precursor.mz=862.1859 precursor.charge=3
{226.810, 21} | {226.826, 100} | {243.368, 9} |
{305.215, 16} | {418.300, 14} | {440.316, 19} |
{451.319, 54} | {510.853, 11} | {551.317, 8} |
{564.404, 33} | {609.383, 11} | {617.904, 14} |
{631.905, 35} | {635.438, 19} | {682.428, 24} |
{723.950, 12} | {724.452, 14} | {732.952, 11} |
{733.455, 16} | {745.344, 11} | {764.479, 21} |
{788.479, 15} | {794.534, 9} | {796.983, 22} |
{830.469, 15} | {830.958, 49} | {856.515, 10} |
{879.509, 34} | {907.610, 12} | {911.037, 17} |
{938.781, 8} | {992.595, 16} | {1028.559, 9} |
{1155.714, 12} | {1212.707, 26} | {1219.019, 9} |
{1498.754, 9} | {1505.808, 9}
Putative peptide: [TMTpro]-K[TMTpro]GILNQTTQLDEALK[TMTpro]
Assignment confidence: 99%
Modified residues: a TMTpro tag on the N-terminus, a TMTpro tag on K1 and a TMTpro tag on K15 | Calculated mass: 2583.5417 Da | Precursor mass error: -2.3 ppm | Share of listed intensity explained: 60% | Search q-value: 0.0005 | Protein's organism: Bdellovibrio bacteriovorus | Observed mass: 2583.536 Da | Order taken from the database: K1-G2, N5-Q6
Matched peaks: 305.215: intact tag, 451.319: y1, 510.853: b4++, 564.404: y2, 631.905: b6++, 635.438: y3, 682.428: b7++, 723.950: b8-H2O++, 724.452: b8-H2O++ isotope, 732.952: b8++, 733.455: b8++ isotope, 764.479: y4, 794.534: b2, 796.983: b9++, 830.469: y12-H2O++, 830.958: y12-NH3++, 856.515: p-NH3+++, 879.509: y5, 907.610: b3, 911.037: b11++, 992.595: y6

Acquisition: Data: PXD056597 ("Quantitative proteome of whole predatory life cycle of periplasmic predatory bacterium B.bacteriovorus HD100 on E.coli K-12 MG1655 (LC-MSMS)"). Sample species: Bdellovibrio bacteriovorus HD100. Conditions of this sample: strain: HD100 and K-12 MG1655; material: cell pellet; genotype: wild type; medium: Ca/HEPES buffer. Protein digestion was performed with trypsin. Measurements were performed with Orbitrap Fusion Lumos as the instrument.